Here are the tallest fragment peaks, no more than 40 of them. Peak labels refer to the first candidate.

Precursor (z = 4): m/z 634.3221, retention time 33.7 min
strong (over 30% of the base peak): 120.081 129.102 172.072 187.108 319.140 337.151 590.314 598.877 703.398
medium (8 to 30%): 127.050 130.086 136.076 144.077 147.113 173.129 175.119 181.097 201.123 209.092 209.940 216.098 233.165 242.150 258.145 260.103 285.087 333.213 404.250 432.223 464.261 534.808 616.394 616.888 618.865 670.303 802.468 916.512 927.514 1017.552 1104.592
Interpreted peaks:
m/z 147.113: y1 +K
m/z 333.213: y2 +K[+58.0055]
m/z 404.250: y3 +A
m/z 590.314: y5 +GE
m/z 703.398: y6 +L
m/z 802.468: y7 +V
m/z 916.512: y8 +N
m/z 1017.552: y9 +T
m/z 1104.592: y10 +S
m/z 172.072: b2 +NG
m/z 319.140: b3 +F
m/z 432.223: b4 +I
m/z 129.102: y1-H2O
m/z 130.086: y1-NH3
m/z 258.145: y4-H2O^2
m/z 144.077: a2
m/z 173.129: int. SL-CO
m/z 201.123: int. SL
m/z 216.098: int. QS
m/z 242.150: int. IQ
m/z 120.081: F immonium
First choice: NGFIQSLKDDPSQSTNVLGEAK[+58.0055]K
How sure: moderate
Measured neutral mass: 2533.259 Da

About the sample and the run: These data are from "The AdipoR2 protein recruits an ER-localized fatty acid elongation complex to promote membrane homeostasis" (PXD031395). The study's record names Caenorhabditis elegans and Homo sapiens. Recorded for this sample: strain: HEK293; material: cells; extract: anti-HA immunoprecipitate; method: Q Exactive HF, HCD. Peptides were produced with trypsin as the protease. Precursor fragmentation: HCD.